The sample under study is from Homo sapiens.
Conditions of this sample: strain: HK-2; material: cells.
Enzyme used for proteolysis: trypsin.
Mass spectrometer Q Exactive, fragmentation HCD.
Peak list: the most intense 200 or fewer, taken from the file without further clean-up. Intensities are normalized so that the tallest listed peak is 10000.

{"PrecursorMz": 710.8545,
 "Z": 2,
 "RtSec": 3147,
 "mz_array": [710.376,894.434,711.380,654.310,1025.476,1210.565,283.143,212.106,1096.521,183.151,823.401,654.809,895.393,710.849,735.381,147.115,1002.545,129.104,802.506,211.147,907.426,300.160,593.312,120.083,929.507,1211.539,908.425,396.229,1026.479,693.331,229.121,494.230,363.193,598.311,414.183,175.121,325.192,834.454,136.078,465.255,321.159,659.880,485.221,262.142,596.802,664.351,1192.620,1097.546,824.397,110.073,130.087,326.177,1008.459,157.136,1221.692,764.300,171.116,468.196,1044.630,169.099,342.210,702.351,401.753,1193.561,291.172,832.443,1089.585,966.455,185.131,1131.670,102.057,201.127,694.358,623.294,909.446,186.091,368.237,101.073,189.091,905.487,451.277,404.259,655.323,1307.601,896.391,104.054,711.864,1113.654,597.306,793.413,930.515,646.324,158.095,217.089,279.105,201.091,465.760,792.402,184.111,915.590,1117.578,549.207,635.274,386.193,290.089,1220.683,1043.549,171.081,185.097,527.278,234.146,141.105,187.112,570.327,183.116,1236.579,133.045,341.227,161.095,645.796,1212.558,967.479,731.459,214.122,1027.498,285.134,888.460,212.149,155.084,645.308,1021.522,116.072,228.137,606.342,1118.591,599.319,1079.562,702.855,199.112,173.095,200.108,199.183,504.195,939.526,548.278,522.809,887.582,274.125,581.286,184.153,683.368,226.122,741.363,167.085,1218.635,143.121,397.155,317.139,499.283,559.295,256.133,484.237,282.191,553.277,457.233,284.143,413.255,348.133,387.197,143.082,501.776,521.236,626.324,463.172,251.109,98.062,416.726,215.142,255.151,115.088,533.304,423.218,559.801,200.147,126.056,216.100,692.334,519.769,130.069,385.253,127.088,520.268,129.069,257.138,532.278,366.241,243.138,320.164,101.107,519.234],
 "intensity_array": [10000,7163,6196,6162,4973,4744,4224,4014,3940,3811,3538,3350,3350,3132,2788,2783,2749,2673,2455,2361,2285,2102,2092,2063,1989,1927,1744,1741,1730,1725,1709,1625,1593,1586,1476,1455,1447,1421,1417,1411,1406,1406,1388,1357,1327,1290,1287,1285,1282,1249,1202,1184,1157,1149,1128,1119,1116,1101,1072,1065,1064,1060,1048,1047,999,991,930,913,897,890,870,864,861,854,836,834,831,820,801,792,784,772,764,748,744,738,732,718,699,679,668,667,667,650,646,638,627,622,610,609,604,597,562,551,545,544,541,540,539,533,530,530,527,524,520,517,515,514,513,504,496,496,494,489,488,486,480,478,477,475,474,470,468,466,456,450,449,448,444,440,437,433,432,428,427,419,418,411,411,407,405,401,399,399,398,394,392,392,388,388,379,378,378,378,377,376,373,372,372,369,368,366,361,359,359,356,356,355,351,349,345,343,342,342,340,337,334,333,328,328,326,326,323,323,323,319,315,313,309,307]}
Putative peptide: LPNAMAISEMTDK (secure, 99%)
Mods: none
Elemental formula: C59H101N15O21S2
Calculated monoisotopic mass: 1419.6738 Da
Bond coverage: 10 of 12
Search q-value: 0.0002
Source protein: ADP-ribosylation factor 4 (ARF4, P18085)
Organism: Homo sapiens
Observed mass: 1419.694 Da
Residues the ladder does not order: I7-E9
Explained peaks:
101.107  Imm-K
102.057  Imm-E
104.054  Imm-M
129.104  y1-H2O
130.087  y1-NH3
147.115  y1
183.151  a2
184.153  a2 isotope
211.147  b2
212.149  b2 isotope
262.142  y2
274.125  int. AMA
283.143  int. PNA
284.143  int. PNA isotope
325.192  b3
363.193  y3
368.237  a4
396.229  b4
494.230  y4
527.278  b5
581.286  b6-NH3
598.311  b6
599.319  b6 isotope
645.308  y12-H2O^2
645.796  y12-NH3^2
654.310  y12^2
654.809  y12^2 isotope
694.358  b7-NH3
702.351  parent-NH3^2
702.855  parent-NH3^2 isotope
823.401  y7
824.397  y7 isotope
894.434  y8
1008.459  y9-NH3
1025.476  y9
1026.479  y9 isotope
1096.521  y10
1210.565  y11
1307.601  y12